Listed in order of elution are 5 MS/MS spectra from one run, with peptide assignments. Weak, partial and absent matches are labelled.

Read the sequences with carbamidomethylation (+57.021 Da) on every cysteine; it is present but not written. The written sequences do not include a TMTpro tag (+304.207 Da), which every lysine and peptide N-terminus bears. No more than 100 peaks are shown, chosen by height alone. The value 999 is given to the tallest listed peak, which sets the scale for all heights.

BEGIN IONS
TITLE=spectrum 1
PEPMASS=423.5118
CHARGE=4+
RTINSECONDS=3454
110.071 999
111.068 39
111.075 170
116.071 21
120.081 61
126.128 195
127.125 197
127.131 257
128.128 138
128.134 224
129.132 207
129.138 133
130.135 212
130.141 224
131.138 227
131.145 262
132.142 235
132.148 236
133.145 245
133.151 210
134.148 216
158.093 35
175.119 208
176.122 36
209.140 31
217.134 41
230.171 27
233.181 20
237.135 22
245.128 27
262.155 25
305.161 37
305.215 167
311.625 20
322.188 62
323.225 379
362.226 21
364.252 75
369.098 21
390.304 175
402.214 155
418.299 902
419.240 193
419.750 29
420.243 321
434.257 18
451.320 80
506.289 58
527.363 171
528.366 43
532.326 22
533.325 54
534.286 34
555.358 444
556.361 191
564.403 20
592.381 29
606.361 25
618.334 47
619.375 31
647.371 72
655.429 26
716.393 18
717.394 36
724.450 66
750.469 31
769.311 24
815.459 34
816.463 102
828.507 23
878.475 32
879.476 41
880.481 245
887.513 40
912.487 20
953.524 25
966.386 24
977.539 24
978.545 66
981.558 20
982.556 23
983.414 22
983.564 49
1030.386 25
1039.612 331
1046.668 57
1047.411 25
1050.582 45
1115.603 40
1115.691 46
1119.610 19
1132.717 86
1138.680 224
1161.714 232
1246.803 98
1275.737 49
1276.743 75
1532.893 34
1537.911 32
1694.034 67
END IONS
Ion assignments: none
Sequences that fit: no confident match

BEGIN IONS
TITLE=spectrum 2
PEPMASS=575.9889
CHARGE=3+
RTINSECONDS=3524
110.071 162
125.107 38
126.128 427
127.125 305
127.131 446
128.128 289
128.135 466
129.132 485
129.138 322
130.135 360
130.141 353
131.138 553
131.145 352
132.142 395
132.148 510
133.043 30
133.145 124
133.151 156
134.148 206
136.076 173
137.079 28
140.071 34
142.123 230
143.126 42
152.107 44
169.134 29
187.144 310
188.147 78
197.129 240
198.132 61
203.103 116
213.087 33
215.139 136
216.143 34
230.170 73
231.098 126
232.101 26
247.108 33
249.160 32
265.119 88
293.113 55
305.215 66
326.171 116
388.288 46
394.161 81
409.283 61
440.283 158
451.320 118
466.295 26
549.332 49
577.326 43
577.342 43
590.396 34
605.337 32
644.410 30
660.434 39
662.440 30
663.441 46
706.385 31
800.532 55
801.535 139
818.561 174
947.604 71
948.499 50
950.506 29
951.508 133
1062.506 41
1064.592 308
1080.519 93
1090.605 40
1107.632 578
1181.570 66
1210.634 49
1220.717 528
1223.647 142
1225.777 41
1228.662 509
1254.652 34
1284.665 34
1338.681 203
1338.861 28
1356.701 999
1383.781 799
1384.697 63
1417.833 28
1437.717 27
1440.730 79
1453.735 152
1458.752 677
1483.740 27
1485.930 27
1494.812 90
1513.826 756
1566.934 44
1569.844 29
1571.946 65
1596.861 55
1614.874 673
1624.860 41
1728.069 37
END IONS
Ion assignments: none
Sequences that fit: no reliable match

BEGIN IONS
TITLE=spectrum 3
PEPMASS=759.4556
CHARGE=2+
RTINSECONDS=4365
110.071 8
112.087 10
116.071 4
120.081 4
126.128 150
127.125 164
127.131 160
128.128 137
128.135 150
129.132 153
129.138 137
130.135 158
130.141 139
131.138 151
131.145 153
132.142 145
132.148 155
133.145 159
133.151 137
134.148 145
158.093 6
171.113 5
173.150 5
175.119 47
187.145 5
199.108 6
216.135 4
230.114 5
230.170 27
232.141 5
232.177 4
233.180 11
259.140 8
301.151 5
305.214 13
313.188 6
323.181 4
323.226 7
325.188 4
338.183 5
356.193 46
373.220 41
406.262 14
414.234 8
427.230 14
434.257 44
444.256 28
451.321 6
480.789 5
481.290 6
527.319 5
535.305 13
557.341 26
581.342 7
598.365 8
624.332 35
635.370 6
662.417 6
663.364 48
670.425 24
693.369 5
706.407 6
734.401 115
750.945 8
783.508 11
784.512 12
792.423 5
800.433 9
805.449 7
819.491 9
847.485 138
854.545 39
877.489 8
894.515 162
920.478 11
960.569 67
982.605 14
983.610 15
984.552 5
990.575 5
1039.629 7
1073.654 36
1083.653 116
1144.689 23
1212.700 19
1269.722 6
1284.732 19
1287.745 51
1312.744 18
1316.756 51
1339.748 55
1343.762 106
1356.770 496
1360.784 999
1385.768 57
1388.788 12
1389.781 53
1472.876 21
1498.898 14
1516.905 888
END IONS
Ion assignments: none
Sequences that fit: unidentified
Seems to contain ions of: GFDPAQPLNVR (2+), giving y1+ 175.119, y5+ 598.365, b3+ 624.332, b5+ 792.423, y8+ 894.515, b6+ 920.478

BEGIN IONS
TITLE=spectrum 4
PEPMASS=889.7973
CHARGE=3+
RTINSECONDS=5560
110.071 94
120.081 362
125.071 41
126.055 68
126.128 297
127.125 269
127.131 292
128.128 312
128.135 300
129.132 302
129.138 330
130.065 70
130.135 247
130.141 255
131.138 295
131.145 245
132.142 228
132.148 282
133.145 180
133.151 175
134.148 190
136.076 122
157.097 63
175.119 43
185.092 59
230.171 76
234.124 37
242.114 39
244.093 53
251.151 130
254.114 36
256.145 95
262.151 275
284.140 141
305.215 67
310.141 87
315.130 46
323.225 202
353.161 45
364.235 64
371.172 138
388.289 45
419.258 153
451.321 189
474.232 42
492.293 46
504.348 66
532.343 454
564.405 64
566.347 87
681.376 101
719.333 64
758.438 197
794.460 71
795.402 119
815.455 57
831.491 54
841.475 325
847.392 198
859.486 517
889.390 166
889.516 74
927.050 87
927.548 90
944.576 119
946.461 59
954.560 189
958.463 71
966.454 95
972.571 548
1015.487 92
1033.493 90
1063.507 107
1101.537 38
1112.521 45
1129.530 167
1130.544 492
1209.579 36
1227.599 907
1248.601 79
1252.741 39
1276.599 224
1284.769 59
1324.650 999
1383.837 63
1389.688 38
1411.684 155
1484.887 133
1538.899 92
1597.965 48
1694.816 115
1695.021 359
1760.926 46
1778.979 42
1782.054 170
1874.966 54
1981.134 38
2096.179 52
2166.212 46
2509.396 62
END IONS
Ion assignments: none
Sequences that fit: no peptide assigned

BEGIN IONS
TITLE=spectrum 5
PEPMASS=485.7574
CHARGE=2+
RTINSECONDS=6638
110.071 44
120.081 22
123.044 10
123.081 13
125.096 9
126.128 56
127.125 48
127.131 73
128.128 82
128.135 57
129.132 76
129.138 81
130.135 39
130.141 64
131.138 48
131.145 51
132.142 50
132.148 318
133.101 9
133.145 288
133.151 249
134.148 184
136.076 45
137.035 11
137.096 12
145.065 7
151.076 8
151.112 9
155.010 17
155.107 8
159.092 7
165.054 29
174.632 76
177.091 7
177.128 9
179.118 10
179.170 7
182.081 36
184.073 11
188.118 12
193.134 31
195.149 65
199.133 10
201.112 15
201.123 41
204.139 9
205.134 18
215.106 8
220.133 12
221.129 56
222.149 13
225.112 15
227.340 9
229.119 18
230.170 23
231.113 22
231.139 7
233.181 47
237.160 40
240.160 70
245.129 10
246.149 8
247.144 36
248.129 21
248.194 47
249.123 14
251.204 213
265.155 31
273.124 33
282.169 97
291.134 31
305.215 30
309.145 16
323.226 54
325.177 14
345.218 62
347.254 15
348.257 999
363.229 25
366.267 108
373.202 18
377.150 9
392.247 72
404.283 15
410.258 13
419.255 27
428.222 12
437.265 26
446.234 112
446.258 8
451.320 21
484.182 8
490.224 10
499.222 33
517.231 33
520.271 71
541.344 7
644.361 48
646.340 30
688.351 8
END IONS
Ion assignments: none
Sequences that fit: not identified

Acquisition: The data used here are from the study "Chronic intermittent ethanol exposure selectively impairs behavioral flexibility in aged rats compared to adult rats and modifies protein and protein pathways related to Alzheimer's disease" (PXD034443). Material from Rattus norvegicus was analysed. Sample conditions: material: hippocampus; time: young adult (8 weeks old at start); tmt mix: ethanol gavage and water gavage rats; fraction: 3. The protease here was trypsin. Acquired on Q Exactive HF.